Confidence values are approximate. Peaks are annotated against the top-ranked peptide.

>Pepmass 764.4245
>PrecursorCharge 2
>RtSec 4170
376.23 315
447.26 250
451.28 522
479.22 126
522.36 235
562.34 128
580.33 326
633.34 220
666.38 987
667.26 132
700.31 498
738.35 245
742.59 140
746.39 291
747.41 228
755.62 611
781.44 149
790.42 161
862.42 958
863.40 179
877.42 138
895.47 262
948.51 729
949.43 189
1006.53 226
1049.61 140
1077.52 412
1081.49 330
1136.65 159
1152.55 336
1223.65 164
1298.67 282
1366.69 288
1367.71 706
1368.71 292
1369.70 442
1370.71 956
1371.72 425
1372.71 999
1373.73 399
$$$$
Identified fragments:
* 451.28 = y1
* 666.38 = y3
* 781.44 = y4
* 895.47 = y5
* 1081.49 = y6
* 1152.55 = y7
* 376.23 = b1
* 447.26 = b2
* 633.34 = b3
* 747.41 = b4
* 862.42 = b5
* 1077.52 = b7
* 562.34 = y2-NH3
* 877.42 = y5-H2O
* 755.62 = precursor-H2O^2
* 667.26 = y3 M+1
* 863.40 = b5 M+1
Candidate: [TMTpro]-AAWNDSQK[TMTpro]
Reliability: confident, 99%
Also possible: -
Modified residues: a TMTpro tag on the N-terminus and a TMTpro tag on K8 | Formula: C55[13C]14H108N14[15N]4O20 | Calculated monoisotopic mass: 1526.8338 Da | Intensity explained: 42% | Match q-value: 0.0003 | Source protein: Trinucleotide repeat-containing gene 6A protein (TNRC6A, Q8NDV7) | Position in protein: 827-834 | Observed mass: 1526.834 Da

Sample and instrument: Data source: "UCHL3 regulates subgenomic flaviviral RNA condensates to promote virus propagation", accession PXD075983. Species sampled: Homo sapiens. Experimental condition: strain: HEK293; material: streptavidin pulldown of cell lysate; extract: biotinylated proteins (BASU proximity labelling, streptavidin enrichment); mixed conditions: ZIKV sfRNA-BoxB or control RNA motif, Zika virus or mock infection. The digesting enzyme was trypsin. The mass spectrometer used was Q Exactive HF, with CID as the fragmentation method. MS2 resolution: low (0.5 m/z tolerance).